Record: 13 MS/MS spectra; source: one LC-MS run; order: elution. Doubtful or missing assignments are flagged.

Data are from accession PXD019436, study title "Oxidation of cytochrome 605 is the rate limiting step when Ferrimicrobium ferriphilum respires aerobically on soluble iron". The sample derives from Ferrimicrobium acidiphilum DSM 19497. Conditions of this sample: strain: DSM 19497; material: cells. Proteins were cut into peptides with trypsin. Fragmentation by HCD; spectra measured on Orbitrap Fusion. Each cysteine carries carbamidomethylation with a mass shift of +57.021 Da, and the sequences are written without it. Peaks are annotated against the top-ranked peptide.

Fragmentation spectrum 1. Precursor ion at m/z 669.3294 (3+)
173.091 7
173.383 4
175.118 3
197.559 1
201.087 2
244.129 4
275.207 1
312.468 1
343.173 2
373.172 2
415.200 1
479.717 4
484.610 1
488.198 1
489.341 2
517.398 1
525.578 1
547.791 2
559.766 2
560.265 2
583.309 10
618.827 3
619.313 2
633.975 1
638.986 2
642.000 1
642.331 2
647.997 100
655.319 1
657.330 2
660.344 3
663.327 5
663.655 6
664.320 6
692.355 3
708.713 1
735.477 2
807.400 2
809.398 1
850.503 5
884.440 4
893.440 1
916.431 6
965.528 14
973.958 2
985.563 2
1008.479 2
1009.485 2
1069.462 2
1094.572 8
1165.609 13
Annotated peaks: 175.12 [y1]; 807.40 [y7]; 343.17 [b3]; 415.20 [b7^2+]; 479.72 [b8^2+]; 692.36 [b13^2+]; 809.40 [b15^2+]; 916.43 [b17^2+]; 1069.46 [b10-17]; 648.00 [precursor-64^3+]; 663.33 [precursor-18^3+]; 663.66 [precursor-17^3+]
Potential peptides: {"RADRENSEGAIALSM(ox)VDR": 0.90}
Calculated monoisotopic mass: 2004.9647 Da
Error: +0.8 ppm
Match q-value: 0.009
Measured neutral mass: 2004.966 Da

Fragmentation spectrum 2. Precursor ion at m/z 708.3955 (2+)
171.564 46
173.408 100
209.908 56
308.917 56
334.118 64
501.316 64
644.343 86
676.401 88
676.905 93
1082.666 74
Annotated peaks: 501.32 [y4]; 1082.67 [y10]; 334.12 [b2]
Potential peptides: {"WM(ox)NLGLALPTRK": 0.60}
Measured neutral mass: 1414.776 Da

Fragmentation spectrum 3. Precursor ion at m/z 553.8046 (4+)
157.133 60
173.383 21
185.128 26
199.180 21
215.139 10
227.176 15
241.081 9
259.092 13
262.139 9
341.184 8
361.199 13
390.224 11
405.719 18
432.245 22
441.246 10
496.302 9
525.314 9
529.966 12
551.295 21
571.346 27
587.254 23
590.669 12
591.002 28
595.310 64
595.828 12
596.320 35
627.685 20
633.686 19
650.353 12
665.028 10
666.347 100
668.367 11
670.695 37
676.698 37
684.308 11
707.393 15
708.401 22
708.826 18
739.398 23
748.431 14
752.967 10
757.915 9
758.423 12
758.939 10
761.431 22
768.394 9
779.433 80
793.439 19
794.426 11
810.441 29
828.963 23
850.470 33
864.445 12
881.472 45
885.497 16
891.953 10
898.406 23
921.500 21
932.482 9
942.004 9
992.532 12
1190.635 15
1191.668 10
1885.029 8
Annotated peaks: 571.35 [y5]; 708.40 [y6]; 779.43 [y7]; 390.22 [y7^2+]; 496.30 [y9^2+]; 707.39 [y13^2+]; 757.92 [y14^2+]; 793.44 [y15^2+]; 828.96 [y16^2+]; 885.50 [y17^2+]; 590.67 [y17^3+]; 633.69 [y18^3+]; 676.70 [y19^3+]; 185.13 [b2]; 761.43 [y7-18]; 157.13 [a2]; 758.42 [y14^2+ isotope]
Potential peptides: {"ALEELAATHAVDVLAHPDLVK": 0.99}
Calculated monoisotopic mass: 2211.1899 Da
Error: -0.3 ppm
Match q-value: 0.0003
Measured neutral mass: 2211.189 Da

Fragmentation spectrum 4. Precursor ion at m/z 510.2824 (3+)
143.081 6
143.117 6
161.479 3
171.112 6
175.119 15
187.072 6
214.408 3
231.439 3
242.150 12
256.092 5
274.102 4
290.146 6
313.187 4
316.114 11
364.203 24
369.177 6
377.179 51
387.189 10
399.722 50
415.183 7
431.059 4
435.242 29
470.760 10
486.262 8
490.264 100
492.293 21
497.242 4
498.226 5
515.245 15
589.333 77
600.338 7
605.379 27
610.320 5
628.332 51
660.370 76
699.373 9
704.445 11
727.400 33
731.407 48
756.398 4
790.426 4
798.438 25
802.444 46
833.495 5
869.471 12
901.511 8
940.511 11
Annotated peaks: 175.12 [y1]; 290.15 [y2]; 377.18 [y3]; 490.26 [y4]; 589.33 [y5]; 660.37 [y6]; 731.41 [y7]; 802.44 [y8]; 901.51 [y9]; 242.15 [b2]; 515.25 [b5]; 628.33 [b6]; 727.40 [b7]; 798.44 [b8]; 869.47 [b9]; 940.51 [b10]; 699.37 [y14-18^2+]; 497.24 [b5-18]; 498.23 [b5-17]; 610.32 [b6-18]; 600.34 [a6]; 143.08 [int. AA]; 143.12 [int. VA-28]; 171.11 [int. VA]; 256.09 [int. DSA-18]; 274.10 [int. DSA]; 313.19 [int. VAAA]; 387.19 [int. DSAL]
Potential peptides: {"IQDSALVAAAVLSDR": 0.99}
Calculated monoisotopic mass: 1527.8257 Da
Error: -0.2 ppm
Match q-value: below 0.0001
Measured neutral mass: 1527.825 Da

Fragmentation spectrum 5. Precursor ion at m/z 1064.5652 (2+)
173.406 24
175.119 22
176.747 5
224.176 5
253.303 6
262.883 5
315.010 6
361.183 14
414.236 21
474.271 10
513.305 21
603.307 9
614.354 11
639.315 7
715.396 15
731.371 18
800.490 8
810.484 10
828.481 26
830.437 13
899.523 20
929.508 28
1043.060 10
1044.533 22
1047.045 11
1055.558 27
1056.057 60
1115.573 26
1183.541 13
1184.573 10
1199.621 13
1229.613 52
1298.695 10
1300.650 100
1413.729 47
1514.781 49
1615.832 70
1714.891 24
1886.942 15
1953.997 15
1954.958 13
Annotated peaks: 175.12 [y1]; 361.18 [y3]; 474.27 [y4]; 603.31 [y5]; 731.37 [y6]; 830.44 [y7]; 929.51 [y8]; 1044.53 [y9]; 1115.57 [y10]; 1229.61 [y11]; 1300.65 [y12]; 1413.73 [y13]; 1514.78 [y14]; 1615.83 [y15]; 1714.89 [y16]; 1886.94 [y18]; 414.24 [b4]; 513.31 [b5]; 614.35 [b6]; 715.40 [b7]; 828.48 [b8]; 899.52 [b9]; 1199.62 [b12]; 1298.70 [b13]; 1954.00 [b19]; 224.18 [b2-18]; 810.48 [b8-18]; 800.49 [a8]; 1055.56 [precursor-18^2+]; 1056.06 [precursor-17^2+]
Potential peptides: {"KLGDVTTLANADVVQEIADR": 0.99}
Calculated monoisotopic mass: 2127.1172 Da
Error: -0.6 ppm
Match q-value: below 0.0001
Measured neutral mass: 2127.116 Da

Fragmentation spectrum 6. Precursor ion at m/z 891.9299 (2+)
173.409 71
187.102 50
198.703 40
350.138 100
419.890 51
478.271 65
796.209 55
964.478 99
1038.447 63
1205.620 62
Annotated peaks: 478.27 [y4]; 964.48 [y10]; 1205.62 [y12]; 350.14 [b3]
Potential peptides: {"GEYVEIQGTAEGAPFSK": 0.90}
Calculated monoisotopic mass: 1781.8472 Da
Error: -1.1 ppm
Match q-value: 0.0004
Measured neutral mass: 1781.845 Da

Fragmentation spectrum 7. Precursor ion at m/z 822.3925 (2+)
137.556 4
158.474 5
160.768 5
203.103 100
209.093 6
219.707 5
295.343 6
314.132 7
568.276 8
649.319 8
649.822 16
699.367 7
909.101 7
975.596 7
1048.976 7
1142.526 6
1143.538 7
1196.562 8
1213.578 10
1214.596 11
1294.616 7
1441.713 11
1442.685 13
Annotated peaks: 203.10 [y2]; 699.37 [b8]; 1142.53 [b12]; 1213.58 [b13]; 314.13 [y3-18]; 568.28 [b7-18]; 1196.56 [b13-17]; 1294.62 [b14-18]; 1143.54 [b12 isotope]
Potential peptides: {"GDGSVGLIDQAEAVEPS": 0.90}
Calculated monoisotopic mass: 1642.7686 Da
Error: +1.1 ppm
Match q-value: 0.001
Measured neutral mass: 1642.770 Da

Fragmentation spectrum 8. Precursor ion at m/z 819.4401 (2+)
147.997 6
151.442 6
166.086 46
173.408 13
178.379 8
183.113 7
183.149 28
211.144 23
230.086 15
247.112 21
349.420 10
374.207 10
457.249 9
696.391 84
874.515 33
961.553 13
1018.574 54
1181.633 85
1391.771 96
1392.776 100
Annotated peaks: 874.52 [y8]; 961.55 [y9]; 1018.57 [y10]; 1181.63 [y11]; 1391.77 [y13]; 696.39 [y13^2+]; 247.11 [b2]; 457.25 [b4]; 183.11 [b2-64]; 183.15 [int. PI-28]; 211.14 [int. PI]; 374.21 [int. PIY]; 1392.78 [y13 isotope]
Potential peptides: {"VM(ox)PIYGSPVTLAFAR": 0.90}
Calculated monoisotopic mass: 1636.8647 Da
Error: +0.6 ppm
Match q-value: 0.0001
Measured neutral mass: 1636.866 Da

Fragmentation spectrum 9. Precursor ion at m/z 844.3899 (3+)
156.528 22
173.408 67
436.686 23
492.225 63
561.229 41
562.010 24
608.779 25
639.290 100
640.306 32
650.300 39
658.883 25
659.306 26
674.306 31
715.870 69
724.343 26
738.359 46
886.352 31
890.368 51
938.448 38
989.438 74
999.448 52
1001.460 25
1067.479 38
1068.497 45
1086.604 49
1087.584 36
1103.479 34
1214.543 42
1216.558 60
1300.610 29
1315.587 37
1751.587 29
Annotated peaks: 492.23 [y4]; 639.29 [y5]; 738.36 [y6]; 938.45 [y8]; 1067.48 [y9]; 1214.54 [y10]; 1315.59 [y11]; 890.37 [b8]; 989.44 [b9]; 1103.48 [b10]; 1216.56 [b11]; 608.78 [b11^2+]; 659.31 [b12^2+]; 436.69 [b8-18^2+]; 650.30 [b12-18^2+]; 724.34 [b13-17^2+]
Potential peptides: {"RGEDMETAVNLTFEEAVFGCQK": 0.90}
Calculated monoisotopic mass: 2530.1468 Da
Error: +0.4 ppm
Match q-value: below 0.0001
Measured neutral mass: 2530.148 Da

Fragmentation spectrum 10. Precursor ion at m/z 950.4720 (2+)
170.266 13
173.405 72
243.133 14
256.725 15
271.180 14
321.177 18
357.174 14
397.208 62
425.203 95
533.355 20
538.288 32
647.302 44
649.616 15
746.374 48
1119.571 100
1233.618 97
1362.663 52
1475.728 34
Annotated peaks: 321.18 [y3]; 647.30 [y5]; 746.37 [y6]; 1119.57 [y9]; 1233.62 [y10]; 1362.66 [y11]; 1475.73 [y12]; 425.20 [b4]; 538.29 [b5]; 397.21 [a4]; 243.13 [int. LE]; 357.17 [int. LEN]
Potential peptides: {"(pyro)-QEAILENPYIVYYSSK": 0.90}
Calculated monoisotopic mass: 1898.9302 Da
Error: -0.4 ppm
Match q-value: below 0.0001
Measured neutral mass: 1898.929 Da

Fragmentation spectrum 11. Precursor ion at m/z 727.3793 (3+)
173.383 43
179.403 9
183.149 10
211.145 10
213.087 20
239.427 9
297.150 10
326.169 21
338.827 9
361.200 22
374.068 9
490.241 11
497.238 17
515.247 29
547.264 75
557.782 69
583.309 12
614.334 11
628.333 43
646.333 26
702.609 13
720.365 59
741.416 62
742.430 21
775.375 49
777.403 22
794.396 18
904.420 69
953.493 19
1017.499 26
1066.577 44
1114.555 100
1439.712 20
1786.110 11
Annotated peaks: 361.20 [y2]; 490.24 [y3]; 547.26 [y4]; 646.33 [y5]; 775.38 [y6]; 904.42 [y7]; 1017.50 [y8]; 1114.56 [y9]; 557.78 [y9^2+]; 1439.71 [y12]; 720.37 [y12^2+]; 515.25 [b6]; 628.33 [b7]; 741.42 [b8]; 953.49 [b10]; 1066.58 [b11]; 497.24 [b6-18]; 183.15 [int. IP-28]; 211.15 [int. IP]; 213.09 [int. PD]; 326.17 [int. IPD]
Potential peptides: {"SGVDGVIIPDLPIEEVGEWR": 0.99}
Calculated monoisotopic mass: 2179.1161 Da
Error: -0.0 ppm
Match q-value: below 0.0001
Measured neutral mass: 2179.116 Da

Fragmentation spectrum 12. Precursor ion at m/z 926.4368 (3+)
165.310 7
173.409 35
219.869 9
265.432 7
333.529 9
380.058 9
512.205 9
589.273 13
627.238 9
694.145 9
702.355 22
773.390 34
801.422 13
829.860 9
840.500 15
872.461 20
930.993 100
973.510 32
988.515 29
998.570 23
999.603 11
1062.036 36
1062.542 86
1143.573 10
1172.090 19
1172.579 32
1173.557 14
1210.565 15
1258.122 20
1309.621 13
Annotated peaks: 589.27 [y5]; 702.36 [y6]; 773.39 [y7]; 872.46 [y8]; 973.51 [y9]; 930.99 [y16^2+]; 988.52 [y17^2+]; 1062.04 [y18^2+]; 1143.57 [y19^2+]; 1172.09 [y20^2+]; 1258.12 [y22^2+]; 1062.54 [y18^2+ isotope]
Potential peptides: {"FDGDGYFDPYRPNLFTVALADNNR": 0.90}
Calculated monoisotopic mass: 2776.2881 Da
Error: +0.2 ppm
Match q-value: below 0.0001
Measured neutral mass: 2776.289 Da

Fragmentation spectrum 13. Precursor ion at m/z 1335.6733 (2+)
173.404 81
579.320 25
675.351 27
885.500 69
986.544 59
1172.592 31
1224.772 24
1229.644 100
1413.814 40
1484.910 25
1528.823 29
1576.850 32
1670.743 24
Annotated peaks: 675.35 [y6]; 885.50 [y8]; 986.54 [y9]; 1229.64 [y11]; 579.32 [b6-18]
Potential peptides: {"(pyro)-QALTSITDSELDALGWTPIGQAPFR": 0.60}
Measured neutral mass: 2669.332 Da